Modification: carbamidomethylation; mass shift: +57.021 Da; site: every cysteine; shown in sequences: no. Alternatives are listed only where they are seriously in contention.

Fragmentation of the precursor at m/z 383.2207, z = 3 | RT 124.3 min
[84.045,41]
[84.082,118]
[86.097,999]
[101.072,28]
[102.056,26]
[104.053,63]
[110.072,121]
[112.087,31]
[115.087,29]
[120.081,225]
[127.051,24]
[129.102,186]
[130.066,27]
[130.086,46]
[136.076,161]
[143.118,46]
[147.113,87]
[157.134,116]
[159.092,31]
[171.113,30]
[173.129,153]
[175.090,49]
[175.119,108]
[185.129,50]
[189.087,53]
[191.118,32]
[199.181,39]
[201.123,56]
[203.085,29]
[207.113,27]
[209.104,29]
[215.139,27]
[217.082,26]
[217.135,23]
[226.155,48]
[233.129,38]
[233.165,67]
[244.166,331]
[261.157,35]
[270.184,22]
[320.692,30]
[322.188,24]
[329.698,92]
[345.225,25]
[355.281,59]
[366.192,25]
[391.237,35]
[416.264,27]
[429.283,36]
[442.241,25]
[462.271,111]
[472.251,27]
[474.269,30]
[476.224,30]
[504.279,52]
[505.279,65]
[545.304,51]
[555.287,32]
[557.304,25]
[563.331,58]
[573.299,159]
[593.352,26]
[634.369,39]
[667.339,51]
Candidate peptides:
* SIRDTIAFPK - 0.99
Mods: none | Molecular formula: C52H86N14O15 | Calculated mass: 1146.6397 Da | Intensity explained: 64% | Order not shown by the fragments: S1-I2, R3-D4
Annotated peaks:
- immonium K-NH3, 84.08
- immonium L/I, 86.10
- immonium R-NH3, 112.09
- immonium F, 120.08
- y1-H2O, 129.10
- y1-NH3, 130.09
- y1, 147.11
- internal IA-CO, 157.13
- a2, 173.13
- internal IA, 185.13
- internal DT-CO, 189.09
- b2, 201.12
- internal TI, 215.14
- internal DT, 217.08
- y2-H2O, 226.16
- y2, 244.17
- y6-H2O^2+, 329.70
- y3, 391.24
- y4, 462.27
- b4, 472.25
- y8^2+, 474.27
- a5, 545.30
- b5-H2O, 555.29
- b5, 573.30

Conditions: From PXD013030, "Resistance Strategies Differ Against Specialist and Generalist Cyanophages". Sample details: organism: Synechococcus; treatment: cyanophage infection. Cleaved with trypsin. The instrument was Q Exactive, and the fragmentation method was HCD.